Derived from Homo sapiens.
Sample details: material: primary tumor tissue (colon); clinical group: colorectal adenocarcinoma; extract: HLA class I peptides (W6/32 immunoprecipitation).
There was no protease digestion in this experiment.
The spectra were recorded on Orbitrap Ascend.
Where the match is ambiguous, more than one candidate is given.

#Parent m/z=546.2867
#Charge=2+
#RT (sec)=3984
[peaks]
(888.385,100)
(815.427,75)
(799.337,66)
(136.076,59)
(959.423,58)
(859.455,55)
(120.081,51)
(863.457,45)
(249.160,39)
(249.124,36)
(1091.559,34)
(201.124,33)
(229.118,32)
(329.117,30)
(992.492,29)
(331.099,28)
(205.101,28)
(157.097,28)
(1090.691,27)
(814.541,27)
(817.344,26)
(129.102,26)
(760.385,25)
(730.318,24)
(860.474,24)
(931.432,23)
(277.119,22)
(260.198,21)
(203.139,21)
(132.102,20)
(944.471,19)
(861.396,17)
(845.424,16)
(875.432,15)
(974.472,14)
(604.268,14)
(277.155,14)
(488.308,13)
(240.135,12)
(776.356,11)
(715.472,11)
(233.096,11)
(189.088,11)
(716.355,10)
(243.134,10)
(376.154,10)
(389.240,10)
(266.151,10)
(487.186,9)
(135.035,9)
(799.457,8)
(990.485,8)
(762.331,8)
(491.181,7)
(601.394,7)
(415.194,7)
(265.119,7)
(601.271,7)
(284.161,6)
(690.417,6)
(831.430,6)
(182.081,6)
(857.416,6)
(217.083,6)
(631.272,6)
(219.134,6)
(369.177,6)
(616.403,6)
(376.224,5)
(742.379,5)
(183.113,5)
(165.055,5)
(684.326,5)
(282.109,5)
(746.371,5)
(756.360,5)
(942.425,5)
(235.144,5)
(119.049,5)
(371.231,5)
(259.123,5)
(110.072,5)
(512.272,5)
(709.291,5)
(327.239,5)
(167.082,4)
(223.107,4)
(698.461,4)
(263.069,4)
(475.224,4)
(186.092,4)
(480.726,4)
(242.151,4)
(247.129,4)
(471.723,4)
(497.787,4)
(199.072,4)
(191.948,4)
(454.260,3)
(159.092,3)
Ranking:
- VEM[+15.9949]DIVEKL (0.99)
Monoisotopic mass: 1090.5580 Da
Error: +0.8 ppm
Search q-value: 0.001
Taxon: Homo sapiens
Residues the ladder does not order: none
What each peak is: 132.10 y_1, 201.12 a_2, 229.12 b_2, 260.20 y_2, 371.23 y_3-H2O, 376.15 b_3, 389.24 y_3, 488.31 y_4, 491.18 b_4, 601.39 y_5, 604.27 b_5, 799.46 y_7-CH4SO, 863.46 y_7, 992.49 y_8